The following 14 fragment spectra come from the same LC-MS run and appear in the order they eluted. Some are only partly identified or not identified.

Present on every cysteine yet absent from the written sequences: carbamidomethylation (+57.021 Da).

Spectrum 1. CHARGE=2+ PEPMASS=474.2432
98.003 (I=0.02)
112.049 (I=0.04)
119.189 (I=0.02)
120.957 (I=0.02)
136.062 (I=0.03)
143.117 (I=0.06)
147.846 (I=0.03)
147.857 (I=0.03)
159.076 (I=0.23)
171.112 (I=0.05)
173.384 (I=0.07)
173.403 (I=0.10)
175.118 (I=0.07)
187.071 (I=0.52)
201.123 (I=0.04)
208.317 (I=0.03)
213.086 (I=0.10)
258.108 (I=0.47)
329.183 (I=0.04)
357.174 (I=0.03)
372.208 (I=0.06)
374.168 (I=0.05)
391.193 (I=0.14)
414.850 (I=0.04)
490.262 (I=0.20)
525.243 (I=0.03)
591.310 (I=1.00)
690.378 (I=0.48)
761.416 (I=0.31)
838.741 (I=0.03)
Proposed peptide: DAAVTVSER 99%
Cleavages seen: 6 of 8 | Taxon: Ferrimicrobium acidiphilum | Measured neutral mass: 946.472 Da
Fragment assignments:
98.003 (I=0.02) <?>
112.049 (I=0.04) <?>
119.189 (I=0.02) <?>
120.957 (I=0.02) <?>
136.062 (I=0.03) <?>
143.117 (I=0.06) <int AV-28>
147.846 (I=0.03) <?>
147.857 (I=0.03) <?>
159.076 (I=0.23) <a2>
171.112 (I=0.05) <int AV>
173.384 (I=0.07) <?>
173.403 (I=0.10) <?>
175.118 (I=0.07) <y1>
187.071 (I=0.52) <b2>
201.123 (I=0.04) <int VT>
208.317 (I=0.03) <?>
213.086 (I=0.10) <?>
258.108 (I=0.47) <b3>
329.183 (I=0.04) <a4>
357.174 (I=0.03) <b4>
372.208 (I=0.06) <y7-18^2>
374.168 (I=0.05) <y3-17>
391.193 (I=0.14) <y3>
414.850 (I=0.04) <?>
490.262 (I=0.20) <y4>
525.243 (I=0.03) <?>
591.310 (I=1.00) <y5>
690.378 (I=0.48) <y6>
761.416 (I=0.31) <y7>
838.741 (I=0.03) <?>

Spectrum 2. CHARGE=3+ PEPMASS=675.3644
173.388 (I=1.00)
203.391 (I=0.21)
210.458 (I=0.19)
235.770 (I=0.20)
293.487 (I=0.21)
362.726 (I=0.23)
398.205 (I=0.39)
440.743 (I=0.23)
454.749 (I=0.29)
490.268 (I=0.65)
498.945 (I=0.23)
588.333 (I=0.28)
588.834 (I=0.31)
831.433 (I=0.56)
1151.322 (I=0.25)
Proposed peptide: HLAAHHQLALTTGAVAGEAR 60%; or something unlisted 40%
Measured neutral mass: 2023.071 Da
Fragment assignments:
173.388 (I=1.00) <?>
203.391 (I=0.21) <?>
210.458 (I=0.19) <?>
235.770 (I=0.20) <?>
293.487 (I=0.21) <?>
362.726 (I=0.23) <?>
398.205 (I=0.39) <b7^2>
440.743 (I=0.23) <?>
454.749 (I=0.29) <b8^2>
490.268 (I=0.65) <b9^2>
498.945 (I=0.23) <?>
588.333 (I=0.28) <b11-18^2>
588.834 (I=0.31) <b11-18^2+i>
831.433 (I=0.56) <y9>
1151.322 (I=0.25) <?>

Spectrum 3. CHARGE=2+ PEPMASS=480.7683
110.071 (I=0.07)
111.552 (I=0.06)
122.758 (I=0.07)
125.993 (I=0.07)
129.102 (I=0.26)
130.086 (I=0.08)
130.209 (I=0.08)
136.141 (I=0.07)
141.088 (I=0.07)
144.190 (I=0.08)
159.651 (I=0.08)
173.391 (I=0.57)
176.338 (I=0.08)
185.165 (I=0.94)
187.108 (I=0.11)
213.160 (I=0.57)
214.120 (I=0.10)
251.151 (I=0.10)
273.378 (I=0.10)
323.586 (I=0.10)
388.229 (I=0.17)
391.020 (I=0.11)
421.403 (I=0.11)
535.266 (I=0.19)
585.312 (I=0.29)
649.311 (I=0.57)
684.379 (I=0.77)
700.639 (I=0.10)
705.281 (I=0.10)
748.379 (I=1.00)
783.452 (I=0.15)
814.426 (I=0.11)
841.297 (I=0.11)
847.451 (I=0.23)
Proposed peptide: IVVNM[Oxidation]GVGR 99%
Cleavages seen: 5 of 8 | Taxon: Ferrimicrobium acidiphilum | Measured neutral mass: 959.522 Da
Fragment assignments:
110.071 (I=0.07) <?>
111.552 (I=0.06) <?>
122.758 (I=0.07) <?>
125.993 (I=0.07) <?>
129.102 (I=0.26) <?>
130.086 (I=0.08) <?>
130.209 (I=0.08) <?>
136.141 (I=0.07) <?>
141.088 (I=0.07) <?>
144.190 (I=0.08) <?>
159.651 (I=0.08) <?>
173.391 (I=0.57) <?>
176.338 (I=0.08) <?>
185.165 (I=0.94) <a2>
187.108 (I=0.11) <?>
213.160 (I=0.57) <b2>
214.120 (I=0.10) <int VN>
251.151 (I=0.10) <?>
273.378 (I=0.10) <?>
323.586 (I=0.10) <?>
388.229 (I=0.17) <y4>
391.020 (I=0.11) <?>
421.403 (I=0.11) <?>
535.266 (I=0.19) <y5>
585.312 (I=0.29) <y6-64>
649.311 (I=0.57) <y6>
684.379 (I=0.77) <y7-64>
700.639 (I=0.10) <?>
705.281 (I=0.10) <?>
748.379 (I=1.00) <y7>
783.452 (I=0.15) <y8-64>
814.426 (I=0.11) <?>
841.297 (I=0.11) <?>
847.451 (I=0.23) <y8>

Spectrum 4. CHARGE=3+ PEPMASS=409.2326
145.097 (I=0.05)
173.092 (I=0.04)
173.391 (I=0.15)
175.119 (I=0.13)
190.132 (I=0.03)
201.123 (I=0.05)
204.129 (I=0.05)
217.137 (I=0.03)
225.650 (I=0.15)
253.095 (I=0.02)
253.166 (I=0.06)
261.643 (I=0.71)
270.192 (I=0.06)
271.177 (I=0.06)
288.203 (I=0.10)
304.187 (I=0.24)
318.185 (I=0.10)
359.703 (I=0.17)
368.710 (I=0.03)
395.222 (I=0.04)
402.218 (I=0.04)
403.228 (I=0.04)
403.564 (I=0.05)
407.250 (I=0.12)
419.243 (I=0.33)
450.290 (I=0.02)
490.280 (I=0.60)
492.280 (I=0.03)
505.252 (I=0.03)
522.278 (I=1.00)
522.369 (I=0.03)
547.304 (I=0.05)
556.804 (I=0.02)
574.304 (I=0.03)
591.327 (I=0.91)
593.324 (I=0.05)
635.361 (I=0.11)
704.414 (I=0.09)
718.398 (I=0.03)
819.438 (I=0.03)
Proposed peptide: LRHDITAMIR 99%
Cleavages seen: 9 of 9 | Taxon: Ferrimicrobium acidiphilum | Measured neutral mass: 1224.676 Da
Fragment assignments:
145.097 (I=0.05) <int TA-28>
173.092 (I=0.04) <int TA>
173.391 (I=0.15) <?>
175.119 (I=0.13) <y1>
190.132 (I=0.03) <?>
201.123 (I=0.05) <?>
204.129 (I=0.05) <b3^2>
217.137 (I=0.03) <?>
225.650 (I=0.15) <?>
253.095 (I=0.02) <int HD>
253.166 (I=0.06) <b2-17>
261.643 (I=0.71) <b4^2>
270.192 (I=0.06) <b2>
271.177 (I=0.06) <y2-17>
288.203 (I=0.10) <y2>
304.187 (I=0.24) <?>
318.185 (I=0.10) <b5^2>
359.703 (I=0.17) <b6-18^2>
368.710 (I=0.03) <b6^2>
395.222 (I=0.04) <b7-18^2>
402.218 (I=0.04) <y3-17>
403.228 (I=0.04) <prec-18^3>
403.564 (I=0.05) <prec-18^3+i>
407.250 (I=0.12) <b3>
419.243 (I=0.33) <y3>
450.290 (I=0.02) <?>
490.280 (I=0.60) <y4>
492.280 (I=0.03) <?>
505.252 (I=0.03) <b4-17>
522.278 (I=1.00) <b4>
522.369 (I=0.03) <?>
547.304 (I=0.05) <?>
556.804 (I=0.02) <y9^2>
574.304 (I=0.03) <y5-17>
591.327 (I=0.91) <y5>
593.324 (I=0.05) <?>
635.361 (I=0.11) <b5>
704.414 (I=0.09) <y6>
718.398 (I=0.03) <b6-18>
819.438 (I=0.03) <y7>

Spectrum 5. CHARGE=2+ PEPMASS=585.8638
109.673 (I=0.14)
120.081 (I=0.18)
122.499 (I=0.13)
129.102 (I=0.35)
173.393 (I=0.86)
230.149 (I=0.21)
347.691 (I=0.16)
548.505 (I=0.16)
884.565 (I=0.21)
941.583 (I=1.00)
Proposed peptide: TKGPTVLVLSR 60%; or something unlisted 40%
Measured neutral mass: 1169.713 Da
Fragment assignments:
109.673 (I=0.14) <?>
120.081 (I=0.18) <?>
122.499 (I=0.13) <?>
129.102 (I=0.35) <?>
173.393 (I=0.86) <?>
230.149 (I=0.21) <b2>
347.691 (I=0.16) <?>
548.505 (I=0.16) <?>
884.565 (I=0.21) <y8>
941.583 (I=1.00) <y9>

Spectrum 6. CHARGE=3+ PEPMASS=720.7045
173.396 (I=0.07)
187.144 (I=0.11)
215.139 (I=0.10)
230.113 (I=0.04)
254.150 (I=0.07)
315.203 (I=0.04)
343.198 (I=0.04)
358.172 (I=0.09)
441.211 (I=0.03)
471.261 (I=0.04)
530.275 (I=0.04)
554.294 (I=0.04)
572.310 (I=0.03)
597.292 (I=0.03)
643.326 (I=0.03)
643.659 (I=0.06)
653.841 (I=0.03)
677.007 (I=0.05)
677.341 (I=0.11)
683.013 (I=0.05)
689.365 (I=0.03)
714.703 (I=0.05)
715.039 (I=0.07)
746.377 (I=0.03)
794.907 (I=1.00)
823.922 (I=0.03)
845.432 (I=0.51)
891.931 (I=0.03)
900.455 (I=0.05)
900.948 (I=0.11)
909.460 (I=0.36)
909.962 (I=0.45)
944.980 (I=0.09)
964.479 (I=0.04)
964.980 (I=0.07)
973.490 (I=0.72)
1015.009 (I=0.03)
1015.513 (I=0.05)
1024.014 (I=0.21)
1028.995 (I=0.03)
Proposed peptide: ITGAQTPNAIMGYTNRPQAR 99%
Cleavages seen: 11 of 19 | Taxon: Ferrimicrobium acidiphilum | Measured neutral mass: 2159.092 Da
Fragment assignments:
173.396 (I=0.07) <?>
187.144 (I=0.11) <a2>
215.139 (I=0.10) <b2>
230.113 (I=0.04) <int QT>
254.150 (I=0.07) <b3-18>
315.203 (I=0.04) <a4>
343.198 (I=0.04) <b4>
358.172 (I=0.09) <int TGAQ>
441.211 (I=0.03) <int QTPN>
471.261 (I=0.04) <b5>
530.275 (I=0.04) <?>
554.294 (I=0.04) <b6-18>
572.310 (I=0.03) <b6>
597.292 (I=0.03) <y10^2>
643.326 (I=0.03) <?>
643.659 (I=0.06) <?>
653.841 (I=0.03) <y11^2>
677.007 (I=0.05) <?>
677.341 (I=0.11) <?>
683.013 (I=0.05) <y19^3>
689.365 (I=0.03) <y12^2>
714.703 (I=0.05) <prec-18^3>
715.039 (I=0.07) <prec-17^3>
746.377 (I=0.03) <y13^2>
794.907 (I=1.00) <y14^2>
823.922 (I=0.03) <?>
845.432 (I=0.51) <b16^2>
891.931 (I=0.03) <?>
900.455 (I=0.05) <y16-18^2>
900.948 (I=0.11) <y16-17^2>
909.460 (I=0.36) <y16^2>
909.962 (I=0.45) <y16^2+i>
944.980 (I=0.09) <y17^2>
964.479 (I=0.04) <y18-18^2>
964.980 (I=0.07) <y18-17^2>
973.490 (I=0.72) <y18^2>
1015.009 (I=0.03) <y19-18^2>
1015.513 (I=0.05) <y19-17^2>
1024.014 (I=0.21) <y19^2>
1028.995 (I=0.03) <?>

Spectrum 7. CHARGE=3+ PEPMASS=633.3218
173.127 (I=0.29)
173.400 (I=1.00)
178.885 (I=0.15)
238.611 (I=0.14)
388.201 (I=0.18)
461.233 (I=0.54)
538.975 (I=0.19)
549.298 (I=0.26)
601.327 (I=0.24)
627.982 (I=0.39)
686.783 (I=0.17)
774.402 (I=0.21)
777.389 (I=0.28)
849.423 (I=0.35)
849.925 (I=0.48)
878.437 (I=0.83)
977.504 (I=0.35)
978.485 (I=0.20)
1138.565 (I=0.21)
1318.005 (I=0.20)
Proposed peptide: SLGHELHFVTNNSSLSR 90%
Cleavages seen: 5 of 16 | Taxon: Ferrimicrobium acidiphilum | Measured neutral mass: 1896.944 Da
Fragment assignments:
173.127 (I=0.29) <a2>
173.400 (I=1.00) <?>
178.885 (I=0.15) <?>
238.611 (I=0.14) <?>
388.201 (I=0.18) <?>
461.233 (I=0.54) <b8^2>
538.975 (I=0.19) <?>
549.298 (I=0.26) <y5>
601.327 (I=0.24) <?>
627.982 (I=0.39) <?>
686.783 (I=0.17) <?>
774.402 (I=0.21) <?>
777.389 (I=0.28) <y7>
849.423 (I=0.35) <y15^2>
849.925 (I=0.48) <y15^2+i>
878.437 (I=0.83) <y8>
977.504 (I=0.35) <y9>
978.485 (I=0.20) <?>
1138.565 (I=0.21) <?>
1318.005 (I=0.20) <?>

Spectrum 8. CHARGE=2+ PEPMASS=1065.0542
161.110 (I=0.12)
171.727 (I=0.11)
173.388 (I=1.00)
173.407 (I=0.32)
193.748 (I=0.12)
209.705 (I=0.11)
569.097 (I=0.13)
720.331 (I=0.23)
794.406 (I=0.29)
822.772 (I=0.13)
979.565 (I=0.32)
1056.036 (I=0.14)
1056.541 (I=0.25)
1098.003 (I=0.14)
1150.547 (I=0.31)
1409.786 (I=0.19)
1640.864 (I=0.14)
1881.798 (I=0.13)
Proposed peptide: VFSRDDSTELPPGVNQLVR 60%; or something unlisted 40%
Measured neutral mass: 2128.094 Da
Fragment assignments:
161.110 (I=0.12) <?>
171.727 (I=0.11) <?>
173.388 (I=1.00) <?>
173.407 (I=0.32) <?>
193.748 (I=0.12) <?>
209.705 (I=0.11) <?>
569.097 (I=0.13) <?>
720.331 (I=0.23) <b6>
794.406 (I=0.29) <?>
822.772 (I=0.13) <?>
979.565 (I=0.32) <y9>
1056.036 (I=0.14) <prec-18^2>
1056.541 (I=0.25) <prec-17^2>
1098.003 (I=0.14) <?>
1150.547 (I=0.31) <b10>
1409.786 (I=0.19) <y13>
1640.864 (I=0.14) <?>
1881.798 (I=0.13) <?>

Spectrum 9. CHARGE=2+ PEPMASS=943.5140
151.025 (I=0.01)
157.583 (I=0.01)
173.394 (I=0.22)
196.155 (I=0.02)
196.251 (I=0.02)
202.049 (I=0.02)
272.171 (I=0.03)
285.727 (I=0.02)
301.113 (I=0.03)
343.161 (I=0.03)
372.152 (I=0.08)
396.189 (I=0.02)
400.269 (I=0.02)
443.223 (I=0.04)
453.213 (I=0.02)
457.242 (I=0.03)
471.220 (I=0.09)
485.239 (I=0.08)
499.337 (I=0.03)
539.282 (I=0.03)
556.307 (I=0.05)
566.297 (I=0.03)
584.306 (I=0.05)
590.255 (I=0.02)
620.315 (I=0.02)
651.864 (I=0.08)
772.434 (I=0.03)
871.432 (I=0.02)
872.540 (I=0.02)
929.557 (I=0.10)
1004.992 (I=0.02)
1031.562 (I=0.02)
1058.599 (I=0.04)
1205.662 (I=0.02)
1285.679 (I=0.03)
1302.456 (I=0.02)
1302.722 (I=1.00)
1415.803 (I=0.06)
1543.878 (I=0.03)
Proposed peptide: VAGDGAIPFEGPYIVKPR 99%
Cleavages seen: 10 of 17 | Taxon: Ferrimicrobium acidiphilum | Measured neutral mass: 1885.013 Da
Fragment assignments:
151.025 (I=0.01) <?>
157.583 (I=0.01) <?>
173.394 (I=0.22) <?>
196.155 (I=0.02) <?>
196.251 (I=0.02) <?>
202.049 (I=0.02) <?>
272.171 (I=0.03) <y2>
285.727 (I=0.02) <?>
301.113 (I=0.03) <int AGDG>
343.161 (I=0.03) <b4>
372.152 (I=0.08) <?>
396.189 (I=0.02) <?>
400.269 (I=0.02) <y3>
443.223 (I=0.04) <a6>
453.213 (I=0.02) <b6-18>
457.242 (I=0.03) <?>
471.220 (I=0.09) <b6>
485.239 (I=0.08) <?>
499.337 (I=0.03) <y4>
539.282 (I=0.03) <?>
556.307 (I=0.05) <a7>
566.297 (I=0.03) <b7-18>
584.306 (I=0.05) <b7>
590.255 (I=0.02) <?>
620.315 (I=0.02) <?>
651.864 (I=0.08) <y11^2>
772.434 (I=0.03) <y14^2>
871.432 (I=0.02) <?>
872.540 (I=0.02) <y7>
929.557 (I=0.10) <y8>
1004.992 (I=0.02) <?>
1031.562 (I=0.02) <?>
1058.599 (I=0.04) <y9>
1205.662 (I=0.02) <y10>
1285.679 (I=0.03) <y11-17>
1302.456 (I=0.02) <?>
1302.722 (I=1.00) <y11>
1415.803 (I=0.06) <y12>
1543.878 (I=0.03) <y14>

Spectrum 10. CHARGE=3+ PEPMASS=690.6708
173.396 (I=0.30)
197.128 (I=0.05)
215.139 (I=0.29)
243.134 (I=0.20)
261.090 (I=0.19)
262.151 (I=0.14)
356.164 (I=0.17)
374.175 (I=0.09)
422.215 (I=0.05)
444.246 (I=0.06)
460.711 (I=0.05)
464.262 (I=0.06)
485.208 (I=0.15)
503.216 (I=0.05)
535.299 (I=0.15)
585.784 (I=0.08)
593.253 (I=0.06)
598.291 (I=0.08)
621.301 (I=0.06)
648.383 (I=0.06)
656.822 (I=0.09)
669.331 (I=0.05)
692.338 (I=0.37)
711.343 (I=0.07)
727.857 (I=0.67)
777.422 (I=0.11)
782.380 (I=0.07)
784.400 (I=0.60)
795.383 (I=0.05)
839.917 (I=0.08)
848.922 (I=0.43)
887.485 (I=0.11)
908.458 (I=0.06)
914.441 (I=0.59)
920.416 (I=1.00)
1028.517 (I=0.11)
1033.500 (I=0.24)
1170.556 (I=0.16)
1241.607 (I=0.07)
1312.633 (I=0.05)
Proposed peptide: ELMELAAAAHLPMVESDSR 99%
Cleavages seen: 12 of 18 | Taxon: Ferrimicrobium acidiphilum | Measured neutral mass: 2068.991 Da
Fragment assignments:
173.396 (I=0.30) <?>
197.128 (I=0.05) <?>
215.139 (I=0.29) <a2>
243.134 (I=0.20) <b2>
261.090 (I=0.19) <int ME>
262.151 (I=0.14) <y2>
356.164 (I=0.17) <b3-18>
374.175 (I=0.09) <b3>
422.215 (I=0.05) <?>
444.246 (I=0.06) <?>
460.711 (I=0.05) <y8^2>
464.262 (I=0.06) <?>
485.208 (I=0.15) <b4-18>
503.216 (I=0.05) <b4>
535.299 (I=0.15) <?>
585.784 (I=0.08) <y10^2>
593.253 (I=0.06) <y5>
598.291 (I=0.08) <b5-18>
621.301 (I=0.06) <y11^2>
648.383 (I=0.06) <?>
656.822 (I=0.09) <y12^2>
669.331 (I=0.05) <b6-18>
692.338 (I=0.37) <y13^2>
711.343 (I=0.07) <?>
727.857 (I=0.67) <y14^2>
777.422 (I=0.11) <?>
782.380 (I=0.07) <?>
784.400 (I=0.60) <y15^2>
795.383 (I=0.05) <?>
839.917 (I=0.08) <y16-18^2>
848.922 (I=0.43) <y16^2>
887.485 (I=0.11) <?>
908.458 (I=0.06) <?>
914.441 (I=0.59) <y17^2>
920.416 (I=1.00) <y8>
1028.517 (I=0.11) <?>
1033.500 (I=0.24) <y9>
1170.556 (I=0.16) <y10>
1241.607 (I=0.07) <?>
1312.633 (I=0.05) <y12>

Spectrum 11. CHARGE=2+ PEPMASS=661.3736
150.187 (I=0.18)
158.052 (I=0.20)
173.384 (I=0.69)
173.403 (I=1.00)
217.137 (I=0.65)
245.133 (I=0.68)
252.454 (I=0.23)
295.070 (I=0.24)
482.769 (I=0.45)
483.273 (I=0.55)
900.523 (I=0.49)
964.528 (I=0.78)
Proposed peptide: MLLPALM[Oxidation]TLFR 60%; or something unlisted 40%
Measured neutral mass: 1320.733 Da
Fragment assignments:
150.187 (I=0.18) <?>
158.052 (I=0.20) <?>
173.384 (I=0.69) <?>
173.403 (I=1.00) <?>
217.137 (I=0.65) <a2>
245.133 (I=0.68) <b2>
252.454 (I=0.23) <?>
295.070 (I=0.24) <?>
482.769 (I=0.45) <y8^2>
483.273 (I=0.55) <y8^2+i>
900.523 (I=0.49) <?>
964.528 (I=0.78) <y8>

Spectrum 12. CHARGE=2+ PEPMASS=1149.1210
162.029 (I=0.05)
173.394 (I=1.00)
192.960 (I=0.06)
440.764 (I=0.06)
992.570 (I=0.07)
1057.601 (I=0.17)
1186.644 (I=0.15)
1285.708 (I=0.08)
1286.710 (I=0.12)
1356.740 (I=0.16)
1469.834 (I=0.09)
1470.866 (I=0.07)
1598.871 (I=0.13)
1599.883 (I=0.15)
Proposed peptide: ALAGADSIELAVEGGTLAQLIER 90%
Cleavages seen: 6 of 22 | Taxon: Ferrimicrobium acidiphilum | Measured neutral mass: 2296.227 Da
Fragment assignments:
162.029 (I=0.05) <?>
173.394 (I=1.00) <?>
192.960 (I=0.06) <?>
440.764 (I=0.06) <?>
992.570 (I=0.07) <?>
1057.601 (I=0.17) <y10>
1186.644 (I=0.15) <y11>
1285.708 (I=0.08) <y12>
1286.710 (I=0.12) <y12+i>
1356.740 (I=0.16) <y13>
1469.834 (I=0.09) <y14>
1470.866 (I=0.07) <?>
1598.871 (I=0.13) <y15>
1599.883 (I=0.15) <y15+i>

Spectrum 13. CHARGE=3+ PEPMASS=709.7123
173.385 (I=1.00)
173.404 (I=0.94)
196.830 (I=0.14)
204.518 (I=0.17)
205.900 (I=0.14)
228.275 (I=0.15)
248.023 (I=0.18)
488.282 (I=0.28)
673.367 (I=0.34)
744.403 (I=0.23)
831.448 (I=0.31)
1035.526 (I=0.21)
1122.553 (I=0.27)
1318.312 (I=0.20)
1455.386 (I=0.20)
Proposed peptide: IGAIYNIIFSGFSANALAER 90%
Cleavages seen: 6 of 19 | Taxon: Ferrimicrobium acidiphilum | Measured neutral mass: 2126.115 Da
Fragment assignments:
173.385 (I=1.00) <?>
173.404 (I=0.94) <?>
196.830 (I=0.14) <?>
204.518 (I=0.17) <?>
205.900 (I=0.14) <?>
228.275 (I=0.15) <?>
248.023 (I=0.18) <?>
488.282 (I=0.28) <y4>
673.367 (I=0.34) <y6>
744.403 (I=0.23) <y7>
831.448 (I=0.31) <y8>
1035.526 (I=0.21) <y10>
1122.553 (I=0.27) <y11>
1318.312 (I=0.20) <?>
1455.386 (I=0.20) <?>

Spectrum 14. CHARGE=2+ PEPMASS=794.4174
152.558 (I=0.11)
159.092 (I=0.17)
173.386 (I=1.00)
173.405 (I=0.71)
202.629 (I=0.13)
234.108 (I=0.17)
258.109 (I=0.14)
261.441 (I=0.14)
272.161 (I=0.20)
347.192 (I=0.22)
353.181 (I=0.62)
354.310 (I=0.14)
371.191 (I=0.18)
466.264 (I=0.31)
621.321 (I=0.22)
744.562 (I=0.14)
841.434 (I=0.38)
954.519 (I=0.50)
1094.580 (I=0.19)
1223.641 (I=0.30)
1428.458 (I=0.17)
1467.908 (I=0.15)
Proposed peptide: EQLLLDEIWTIGAS 90%
Cleavages seen: 6 of 13 | Taxon: Ferrimicrobium acidiphilum | Measured neutral mass: 1586.820 Da
Fragment assignments:
152.558 (I=0.11) <?>
159.092 (I=0.17) <imm. W>
173.386 (I=1.00) <?>
173.405 (I=0.71) <?>
202.629 (I=0.13) <?>
234.108 (I=0.17) <y3>
258.109 (I=0.14) <b2>
261.441 (I=0.14) <?>
272.161 (I=0.20) <int TIG>
347.192 (I=0.22) <y4>
353.181 (I=0.62) <b3-18>
354.310 (I=0.14) <?>
371.191 (I=0.18) <b3>
466.264 (I=0.31) <b4-18>
621.321 (I=0.22) <?>
744.562 (I=0.14) <?>
841.434 (I=0.38) <b7>
954.519 (I=0.50) <b8>
1094.580 (I=0.19) <?>
1223.641 (I=0.30) <b10-18>
1428.458 (I=0.17) <?>
1467.908 (I=0.15) <?>

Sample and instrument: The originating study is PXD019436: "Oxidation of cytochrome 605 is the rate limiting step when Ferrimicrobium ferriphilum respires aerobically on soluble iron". Sampled organism(s): Ferrimicrobium acidiphilum DSM 19497. Experimental condition: run type: fraction series; strain: DSM 19497; material: cells; fraction: basic reverse phase fraction 11. Cleavage enzyme: trypsin. Fragmentation: HCD; instrument: Orbitrap Fusion.